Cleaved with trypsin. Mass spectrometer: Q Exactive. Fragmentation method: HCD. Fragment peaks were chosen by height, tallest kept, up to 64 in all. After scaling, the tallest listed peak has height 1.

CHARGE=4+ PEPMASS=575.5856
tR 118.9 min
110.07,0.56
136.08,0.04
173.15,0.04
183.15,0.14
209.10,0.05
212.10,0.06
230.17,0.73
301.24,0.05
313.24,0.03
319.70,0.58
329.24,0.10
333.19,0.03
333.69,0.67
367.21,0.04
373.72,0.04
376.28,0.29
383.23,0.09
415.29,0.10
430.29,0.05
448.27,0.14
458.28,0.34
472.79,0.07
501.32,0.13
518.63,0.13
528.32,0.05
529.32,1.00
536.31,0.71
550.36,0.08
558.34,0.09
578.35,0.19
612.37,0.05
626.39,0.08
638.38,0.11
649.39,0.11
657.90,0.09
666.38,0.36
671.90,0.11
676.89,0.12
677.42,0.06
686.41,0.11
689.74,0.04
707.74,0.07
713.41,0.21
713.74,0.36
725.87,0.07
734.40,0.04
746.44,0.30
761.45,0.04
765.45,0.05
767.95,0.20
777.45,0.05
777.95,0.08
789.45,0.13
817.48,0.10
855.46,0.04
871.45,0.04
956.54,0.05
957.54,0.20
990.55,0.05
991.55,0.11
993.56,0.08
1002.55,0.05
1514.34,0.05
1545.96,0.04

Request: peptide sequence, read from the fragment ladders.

In neutral form, the 4+ precursor at m/z 575.5856 has a mass of 2298.313 Da.

y series, read from the C-terminus, beginning at water plus a proton (19.018):
y1 376.28: +357.26 = K(+229.16)
y2 536.31: +160.03 = C(+57.02)
y3 649.39: +113.08 = L/I
y4 746.44: +97.05 = P
y6 957.54: +211.10 = possibly N + P (order not shown)
Difference between MH+ and the last y ion: 1341.78 = residues not identified by this step

b-ion series, N-terminus onward, starting at 1.007 (a proton):
b1 329.24: +328.23 = V with the terminal +229.16
b2 458.28: +129.04 = E
b3 529.32: +71.04 = A
b4 666.38: +137.06 = H
b5 765.45: +99.07 = V

b 765.45 plus y 957.54 differs from the neutral mass plus two protons by 577.34 = residues not identified by this step

Sequence with mass gaps: [TMT6plex]-VEAHV{577.34}{211.10}PLC[Carbamidomethyl]K[TMT6plex]. Leu and Ile weigh the same, so both are written L.

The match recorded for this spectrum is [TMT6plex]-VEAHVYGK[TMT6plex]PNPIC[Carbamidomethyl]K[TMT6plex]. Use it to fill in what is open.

577.34 = YGK[TMT6plex] (calculated 577.343)
211.10 = PN (calculated 211.096)
Whole peptide: calculated 2298.313 Da, measured 2298.313.

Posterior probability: 99%
Annotated peaks: 110.07 imm H, 136.08 imm Y, 209.10 int(AH), 212.10 int(PN), 230.17 tag ion, 301.24 a1, 329.24 b1, 333.69 b4++, 373.72 y4++, 376.28 y1, 383.23 b5++, 415.29 int(GK[TMT6plex]), 430.29 a2, 448.27 b8+++, 458.28 b2, 501.32 a3, 518.63 b10+++, 529.32 b3, 536.31 y2, 578.35 int(YGK[TMT6plex]), 626.39 int(GK[TMT6plex]PN), 638.38 a4, 649.39 y3, 657.90 y7++, 666.38 b4, 671.90 b8++, 677.42 int(VYGK[TMT6plex]), 686.41 y8++, 746.44 y4, 765.45 b5, 767.95 y9++, 777.45 b10++, 777.95 b10++ isotope, 817.48 y10++, 957.54 y6